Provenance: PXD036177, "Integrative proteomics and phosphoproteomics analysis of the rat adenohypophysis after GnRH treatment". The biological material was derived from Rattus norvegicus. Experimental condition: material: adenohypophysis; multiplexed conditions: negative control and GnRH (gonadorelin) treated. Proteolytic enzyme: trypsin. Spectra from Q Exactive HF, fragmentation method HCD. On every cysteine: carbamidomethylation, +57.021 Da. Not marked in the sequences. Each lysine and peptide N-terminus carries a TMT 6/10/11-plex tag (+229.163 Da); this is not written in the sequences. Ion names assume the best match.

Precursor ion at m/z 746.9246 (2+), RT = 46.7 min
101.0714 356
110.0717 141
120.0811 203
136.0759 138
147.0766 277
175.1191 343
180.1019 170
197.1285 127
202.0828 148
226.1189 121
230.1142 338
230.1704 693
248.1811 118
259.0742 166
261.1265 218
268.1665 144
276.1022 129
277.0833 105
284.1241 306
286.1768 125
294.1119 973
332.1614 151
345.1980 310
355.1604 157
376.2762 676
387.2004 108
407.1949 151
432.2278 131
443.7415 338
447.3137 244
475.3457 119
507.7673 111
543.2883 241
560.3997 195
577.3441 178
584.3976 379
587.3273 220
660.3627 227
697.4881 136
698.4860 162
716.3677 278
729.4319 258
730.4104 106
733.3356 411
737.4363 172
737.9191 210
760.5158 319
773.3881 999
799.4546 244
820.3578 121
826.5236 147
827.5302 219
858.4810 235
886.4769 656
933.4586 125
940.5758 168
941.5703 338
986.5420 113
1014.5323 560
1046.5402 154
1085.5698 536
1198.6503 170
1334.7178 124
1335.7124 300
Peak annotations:
* 376.2762 = y1 +K
* 447.3137 = y2 +A
* 560.3997 = y3 +L
* 760.5158 = y5 +SI
* 345.1980 = b1 +D
* 432.2278 = b2 +S
* 733.3356 = b4 +WD
* 820.3578 = b5 +S
* 933.4586 = b6 +I
* 1046.5402 = b7 +L
* 737.9191 = precursor-H2O²⁺
* 230.1704 = intact tag
Candidates, best first:
- DSWDSILAK (very strong)
Molecular formula: C62[13C]8H111N13[15N]2O20
Calculated mass: 1491.8339 Da
Mass error: +0.5 ppm
Measured neutral mass: 1491.835 Da
Order not shown by the fragments: W3-D4